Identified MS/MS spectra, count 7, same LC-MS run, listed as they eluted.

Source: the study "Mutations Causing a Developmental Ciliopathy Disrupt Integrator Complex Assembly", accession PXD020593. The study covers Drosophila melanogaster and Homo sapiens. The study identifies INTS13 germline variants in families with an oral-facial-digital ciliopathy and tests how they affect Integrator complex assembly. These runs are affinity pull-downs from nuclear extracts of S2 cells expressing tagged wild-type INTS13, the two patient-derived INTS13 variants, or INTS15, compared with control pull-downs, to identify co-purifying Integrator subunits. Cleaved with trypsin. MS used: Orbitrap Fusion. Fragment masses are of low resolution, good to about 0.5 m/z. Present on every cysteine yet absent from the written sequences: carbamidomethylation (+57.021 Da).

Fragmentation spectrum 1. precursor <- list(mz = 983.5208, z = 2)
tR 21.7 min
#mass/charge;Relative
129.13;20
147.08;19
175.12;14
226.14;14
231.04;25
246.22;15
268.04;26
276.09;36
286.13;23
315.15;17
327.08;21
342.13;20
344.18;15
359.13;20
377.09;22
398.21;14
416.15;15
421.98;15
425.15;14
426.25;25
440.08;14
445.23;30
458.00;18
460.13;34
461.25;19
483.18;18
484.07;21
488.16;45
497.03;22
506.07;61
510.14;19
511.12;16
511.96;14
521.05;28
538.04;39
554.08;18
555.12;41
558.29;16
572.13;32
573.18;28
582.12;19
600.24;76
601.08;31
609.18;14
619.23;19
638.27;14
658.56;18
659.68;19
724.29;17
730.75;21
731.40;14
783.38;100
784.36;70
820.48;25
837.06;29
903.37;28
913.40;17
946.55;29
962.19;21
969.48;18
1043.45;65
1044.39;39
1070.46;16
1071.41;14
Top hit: NTGNNAPVQTSVPIIGANAK
Assignment confidence: very likely
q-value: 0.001
Interpreted peaks: 147.08: y1; 315.15: y3-NH3; 359.13: a4; 460.13: y5; 483.18: b5-H2O; 484.07: b5-NH3; 554.08: b6-H2O; 555.12: b6-NH3 or y6-H2O; 572.13: b6; 600.24: y12^2; 783.38: y8; 969.48: y10; 1070.46: y11

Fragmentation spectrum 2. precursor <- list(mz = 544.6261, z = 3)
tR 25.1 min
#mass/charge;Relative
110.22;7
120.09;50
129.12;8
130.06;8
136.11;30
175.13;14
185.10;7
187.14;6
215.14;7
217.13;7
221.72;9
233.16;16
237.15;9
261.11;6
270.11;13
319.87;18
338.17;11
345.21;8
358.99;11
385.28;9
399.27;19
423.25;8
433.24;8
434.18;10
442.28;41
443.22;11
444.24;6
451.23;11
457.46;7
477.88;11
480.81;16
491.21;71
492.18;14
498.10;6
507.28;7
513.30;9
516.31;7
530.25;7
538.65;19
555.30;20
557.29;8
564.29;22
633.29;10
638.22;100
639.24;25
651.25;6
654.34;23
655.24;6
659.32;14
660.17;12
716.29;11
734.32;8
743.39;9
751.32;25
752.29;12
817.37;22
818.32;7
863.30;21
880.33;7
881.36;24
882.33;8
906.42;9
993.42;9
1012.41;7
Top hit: VHTLLSTEIFGCVR
Assignment confidence: near certain
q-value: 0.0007
Interpreted peaks: 120.09: Imm-F; 175.13: y1; 237.15: b2; 338.17: b3; 423.25: a4; 433.24: b4-H2O; 434.18: y3; 451.23: b4; 491.21: y4; 492.18: y4 13C; 538.65: parent-H2O^3; 564.29: b5; 633.29: b6-H2O; 638.22: y5; 639.24: y5 13C; 651.25: b6; 734.32: y6-NH3 or b7-H2O; 751.32: y6; 863.30: y7-NH3 or b8-H2O; 880.33: y7; 881.36: b8; 882.33: b8 13C

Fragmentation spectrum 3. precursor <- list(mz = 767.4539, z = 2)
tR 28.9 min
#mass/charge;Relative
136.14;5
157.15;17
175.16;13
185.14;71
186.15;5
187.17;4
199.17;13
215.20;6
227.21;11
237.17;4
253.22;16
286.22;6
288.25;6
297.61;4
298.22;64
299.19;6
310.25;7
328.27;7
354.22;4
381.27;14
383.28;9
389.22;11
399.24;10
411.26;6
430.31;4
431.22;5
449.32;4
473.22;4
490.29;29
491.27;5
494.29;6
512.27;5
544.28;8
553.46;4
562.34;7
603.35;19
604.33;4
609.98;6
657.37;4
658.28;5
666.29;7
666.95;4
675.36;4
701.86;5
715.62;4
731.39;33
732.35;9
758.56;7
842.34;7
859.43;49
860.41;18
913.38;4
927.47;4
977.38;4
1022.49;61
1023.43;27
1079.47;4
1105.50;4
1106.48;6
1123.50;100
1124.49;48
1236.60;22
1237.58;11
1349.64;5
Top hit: IALLTYQQITTLR
Assignment confidence: near certain
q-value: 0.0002
Interpreted peaks: 136.14: Imm-Y; 157.15: a2; 175.16: y1; 185.14: b2; 288.25: y2; 298.22: b3; 383.28: a4; 389.22: y3; 411.26: b4; 430.31: y7^2; 473.22: y4-NH3; 490.29: y4; 491.27: y4 13C; 494.29: b5-H2O; 512.27: b5; 562.34: y9^2; 603.35: y5; 604.33: y5 13C; 657.37: b6-H2O; 675.36: b6; 731.39: y6; 732.35: y6 13C; 758.56: parent-H2O^2; 842.34: y7-NH3; 859.43: y7; 860.41: y7 13C; 1022.49: y8; 1023.43: y8 13C; 1105.50: y9-H2O; 1106.48: y9-NH3; 1123.50: y9; 1124.49: y9 13C; 1236.60: y10; 1237.58: y10 13C

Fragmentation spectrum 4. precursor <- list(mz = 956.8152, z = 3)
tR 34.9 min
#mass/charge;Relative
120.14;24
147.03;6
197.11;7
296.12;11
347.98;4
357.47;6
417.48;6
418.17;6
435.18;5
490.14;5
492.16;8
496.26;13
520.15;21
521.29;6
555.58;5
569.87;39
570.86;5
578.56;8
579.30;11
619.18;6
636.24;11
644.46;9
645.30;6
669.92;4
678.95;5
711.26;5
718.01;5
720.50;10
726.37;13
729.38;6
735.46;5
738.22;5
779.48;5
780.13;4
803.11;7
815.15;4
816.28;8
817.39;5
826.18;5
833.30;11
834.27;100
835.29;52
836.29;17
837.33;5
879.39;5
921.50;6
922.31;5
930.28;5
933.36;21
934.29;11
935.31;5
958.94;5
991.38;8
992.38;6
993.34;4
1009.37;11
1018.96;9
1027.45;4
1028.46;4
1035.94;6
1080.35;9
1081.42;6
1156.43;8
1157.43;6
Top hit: LTVPPPPMPPPPTFMSTFVPTGSGGGSSK
Assignment confidence: very likely
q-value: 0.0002
Interpreted peaks: 120.14: Imm-F; 147.03: y1; 197.11: b2-H2O; 296.12: b3-H2O; 435.18: y5; 490.14: b5-H2O; 492.16: y6; 579.30: y7; 619.18: y8-NH3; 636.24: y8; 726.37: b14-H2O^2; 735.46: b14^2; 816.28: y10-H2O; 817.39: y10-H2O 13C; 833.30: b8; 834.27: y10; 835.29: y10 13C; 921.50: y19^2; 930.28: b9; 933.36: y11; 934.29: y11 13C; 1018.96: y21^2; 1027.45: b10; 1080.35: y12; 1081.42: y12 13C

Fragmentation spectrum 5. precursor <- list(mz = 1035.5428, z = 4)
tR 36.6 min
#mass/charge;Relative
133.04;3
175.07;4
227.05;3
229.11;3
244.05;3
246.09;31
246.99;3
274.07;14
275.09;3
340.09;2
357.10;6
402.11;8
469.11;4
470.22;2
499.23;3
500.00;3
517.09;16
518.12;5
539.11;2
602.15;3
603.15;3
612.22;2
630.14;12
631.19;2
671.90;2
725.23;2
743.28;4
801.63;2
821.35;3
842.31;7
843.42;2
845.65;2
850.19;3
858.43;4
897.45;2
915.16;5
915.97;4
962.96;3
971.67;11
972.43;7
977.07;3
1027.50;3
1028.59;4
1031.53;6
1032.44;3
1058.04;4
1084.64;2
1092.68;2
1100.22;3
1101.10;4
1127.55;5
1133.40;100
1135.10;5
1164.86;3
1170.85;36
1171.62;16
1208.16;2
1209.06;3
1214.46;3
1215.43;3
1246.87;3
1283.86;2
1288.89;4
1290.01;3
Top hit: CIQDILPELEAGSHPEALSHFLLLLKNEEPTNEIIR
Assignment confidence: very likely
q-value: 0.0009
Interpreted peaks: 133.04: a1; 175.07: y1; 246.09: a2; 274.07: b2; 402.11: b3; 517.09: b4; 518.12: b4 13C; 612.22: b5-H2O; 630.14: b5; 631.19: b5 13C; 743.28: b6; 842.31: y7; 843.42: y7 13C; 971.67: y16^2; 1133.40: y30^3; 1170.85: y31^3; 1214.46: y10; 1215.43: y10 13C

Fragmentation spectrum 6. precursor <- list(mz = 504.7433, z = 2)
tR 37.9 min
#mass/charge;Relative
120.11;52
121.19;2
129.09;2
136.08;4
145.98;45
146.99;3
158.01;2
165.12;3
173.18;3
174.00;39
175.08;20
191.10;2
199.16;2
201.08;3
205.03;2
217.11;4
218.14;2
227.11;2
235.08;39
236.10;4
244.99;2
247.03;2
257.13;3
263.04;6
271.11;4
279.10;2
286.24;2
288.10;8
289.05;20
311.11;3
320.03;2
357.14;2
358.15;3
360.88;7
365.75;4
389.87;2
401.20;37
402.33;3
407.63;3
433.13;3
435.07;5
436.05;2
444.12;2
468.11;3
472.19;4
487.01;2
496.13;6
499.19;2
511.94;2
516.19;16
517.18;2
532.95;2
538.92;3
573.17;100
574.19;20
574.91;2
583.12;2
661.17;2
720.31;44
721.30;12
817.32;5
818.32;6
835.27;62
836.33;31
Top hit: (ac)-MDFGDLLR
Assignment confidence: near certain
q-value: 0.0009
Interpreted peaks: 120.11: Imm-F; 145.98: a1; 158.01: y1-NH3; 174.00: b1; 175.08: y1; 288.10: y2; 289.05: b2; 401.20: y3; 402.33: y3 13C; 499.19: y4-NH3; 516.19: y4; 517.18: y4 13C; 573.17: y5; 574.19: y5 13C; 720.31: y6; 817.32: y7-H2O; 818.32: y7-NH3; 835.27: y7; 836.33: y7 13C

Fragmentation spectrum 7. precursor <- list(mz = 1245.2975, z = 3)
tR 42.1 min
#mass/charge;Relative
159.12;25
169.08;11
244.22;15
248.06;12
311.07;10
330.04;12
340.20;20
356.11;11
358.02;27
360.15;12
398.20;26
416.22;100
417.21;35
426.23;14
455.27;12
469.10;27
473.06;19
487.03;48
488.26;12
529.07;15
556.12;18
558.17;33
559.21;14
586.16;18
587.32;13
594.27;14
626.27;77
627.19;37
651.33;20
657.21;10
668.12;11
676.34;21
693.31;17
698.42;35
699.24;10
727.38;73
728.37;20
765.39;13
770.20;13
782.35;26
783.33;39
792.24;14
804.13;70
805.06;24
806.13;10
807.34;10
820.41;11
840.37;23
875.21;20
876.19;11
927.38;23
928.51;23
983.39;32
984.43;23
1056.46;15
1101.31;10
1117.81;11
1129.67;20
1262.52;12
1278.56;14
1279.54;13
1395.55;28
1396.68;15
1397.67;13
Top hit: VLIEMPVNSPVVPMEEAMDAWPLEESITPLPATK
Assignment confidence: very likely
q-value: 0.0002
Interpreted peaks: 159.12: Imm-W; 248.06: y2; 416.22: y4; 417.21: y4 13C; 455.27: b4; 529.07: y5 or y10^2; 586.16: b5; 626.27: y6; 627.19: y6 13C; 698.42: y13^2; 727.38: y7; 728.37: y7 13C; 782.35: b7; 840.37: y8; 927.38: y9; 983.39: b9; 984.43: b9 13C; 1056.46: y10; 1278.56: b12; 1279.54: b12 13C